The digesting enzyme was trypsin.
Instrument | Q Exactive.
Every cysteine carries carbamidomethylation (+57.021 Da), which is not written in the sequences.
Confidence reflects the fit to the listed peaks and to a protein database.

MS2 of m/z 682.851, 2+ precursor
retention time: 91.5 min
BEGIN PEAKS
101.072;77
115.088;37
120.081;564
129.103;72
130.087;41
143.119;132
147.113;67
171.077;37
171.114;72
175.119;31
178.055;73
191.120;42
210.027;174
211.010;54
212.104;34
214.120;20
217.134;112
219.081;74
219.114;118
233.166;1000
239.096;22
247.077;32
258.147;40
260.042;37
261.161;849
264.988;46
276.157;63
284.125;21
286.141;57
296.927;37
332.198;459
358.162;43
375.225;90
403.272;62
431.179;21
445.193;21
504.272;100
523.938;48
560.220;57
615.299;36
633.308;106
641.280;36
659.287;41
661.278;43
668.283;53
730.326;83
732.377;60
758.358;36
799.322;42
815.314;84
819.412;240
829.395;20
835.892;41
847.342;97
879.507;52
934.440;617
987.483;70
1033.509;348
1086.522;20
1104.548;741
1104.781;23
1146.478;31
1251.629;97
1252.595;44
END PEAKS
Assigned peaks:
147.113  y1 +K
276.157  y2 +E
375.225  y3 +V
504.272  y4 +E
633.308  y5 +E
732.377  y6 +V
819.412  y7 +S
934.440  y8 +D
1033.509  y9 +V
1104.548  y10 +A
261.161  b2 +LF
332.198  b3 +A
129.103  y1-H2O
130.087  y1-NH3
258.147  y2-H2O
615.299  y5-H2O
233.166  a2
143.119  int(AV-CO)
171.114  int(AV)
191.120  int(FA-CO)
219.114  int(FA)
286.141  int(AVD)
358.162  int(VEE)
431.179  int(DSVE)
445.193  int(SVEE)
120.081  imm. F
Matches:
  LFAVDSVEEVEK (prob. 99%)
PTMs: none
Monoisotopic mass: 1363.6871 Da
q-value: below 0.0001
Precursor neutral mass: 1363.687 Da
Stretches of unproven order: L1-F2